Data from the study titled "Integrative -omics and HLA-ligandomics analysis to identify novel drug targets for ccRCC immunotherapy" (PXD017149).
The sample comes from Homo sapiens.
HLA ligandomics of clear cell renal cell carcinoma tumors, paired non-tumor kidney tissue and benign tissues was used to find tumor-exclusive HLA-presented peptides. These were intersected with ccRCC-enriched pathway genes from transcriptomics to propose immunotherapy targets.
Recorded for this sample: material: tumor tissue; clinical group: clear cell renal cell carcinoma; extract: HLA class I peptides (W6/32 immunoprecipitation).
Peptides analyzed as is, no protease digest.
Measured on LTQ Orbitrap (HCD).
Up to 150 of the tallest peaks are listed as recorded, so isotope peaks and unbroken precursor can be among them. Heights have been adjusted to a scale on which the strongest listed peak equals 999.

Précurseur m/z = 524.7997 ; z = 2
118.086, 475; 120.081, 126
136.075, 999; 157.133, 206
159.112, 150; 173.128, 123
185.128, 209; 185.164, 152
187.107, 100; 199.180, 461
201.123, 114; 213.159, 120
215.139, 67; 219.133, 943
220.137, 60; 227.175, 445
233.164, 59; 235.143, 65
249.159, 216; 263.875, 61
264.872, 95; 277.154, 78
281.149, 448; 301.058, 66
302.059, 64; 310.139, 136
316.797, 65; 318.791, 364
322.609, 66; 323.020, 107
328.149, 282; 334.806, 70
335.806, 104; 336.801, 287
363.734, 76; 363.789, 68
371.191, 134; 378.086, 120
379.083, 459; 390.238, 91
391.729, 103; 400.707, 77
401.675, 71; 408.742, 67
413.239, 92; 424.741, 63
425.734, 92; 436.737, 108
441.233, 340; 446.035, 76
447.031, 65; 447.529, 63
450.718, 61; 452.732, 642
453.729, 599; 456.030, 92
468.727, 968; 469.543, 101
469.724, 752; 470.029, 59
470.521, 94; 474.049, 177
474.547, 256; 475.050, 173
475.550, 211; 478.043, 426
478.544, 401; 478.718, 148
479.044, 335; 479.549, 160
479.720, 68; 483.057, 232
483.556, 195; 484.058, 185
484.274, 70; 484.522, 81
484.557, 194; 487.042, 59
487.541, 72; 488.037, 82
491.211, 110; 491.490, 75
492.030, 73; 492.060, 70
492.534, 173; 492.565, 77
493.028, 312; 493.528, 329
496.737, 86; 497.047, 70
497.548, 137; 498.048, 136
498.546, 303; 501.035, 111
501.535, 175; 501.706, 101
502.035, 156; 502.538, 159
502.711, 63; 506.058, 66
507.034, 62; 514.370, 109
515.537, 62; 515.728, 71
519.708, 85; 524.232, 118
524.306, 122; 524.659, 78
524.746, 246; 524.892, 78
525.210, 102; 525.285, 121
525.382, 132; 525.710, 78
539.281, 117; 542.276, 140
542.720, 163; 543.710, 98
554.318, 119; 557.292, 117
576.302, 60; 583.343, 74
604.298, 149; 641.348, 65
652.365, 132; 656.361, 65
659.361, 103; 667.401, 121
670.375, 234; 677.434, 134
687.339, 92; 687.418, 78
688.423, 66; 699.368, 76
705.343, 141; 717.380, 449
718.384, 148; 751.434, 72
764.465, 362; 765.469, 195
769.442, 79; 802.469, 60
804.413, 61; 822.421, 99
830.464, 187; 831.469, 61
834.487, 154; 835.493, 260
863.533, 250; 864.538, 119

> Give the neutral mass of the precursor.
First m/z − 1.00728, then × 2: 1047.585 Da.

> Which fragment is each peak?
118.086 y1, 136.075 imm. Y, 199.180 a2, 201.123 y2-H2O, 219.133 y2, 220.137 y2 isotope, 227.175 b2, 310.139 int PTE-H2O, 328.149 int PTE, 390.238 b3, 441.233 int PTEI, 491.211 int YPTE, 641.348 y6-H2O, 659.361 y6, 699.368 b6-H2O, 717.380 b6, 718.384 b6 isotope, 802.469 a7, 804.413 y7-H2O, 822.421 y7, 830.464 b7, 831.469 b7 isotope

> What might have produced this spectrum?
LLYPTEITV (90%); PTEILYLTV (5%)
Another sequence also explains some of the peaks.

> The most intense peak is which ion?
You are looking at imm. Y at m/z 136.075, which corresponds to the immonium ion of tyrosine.

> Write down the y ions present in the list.
y1, y2, y6 and y7.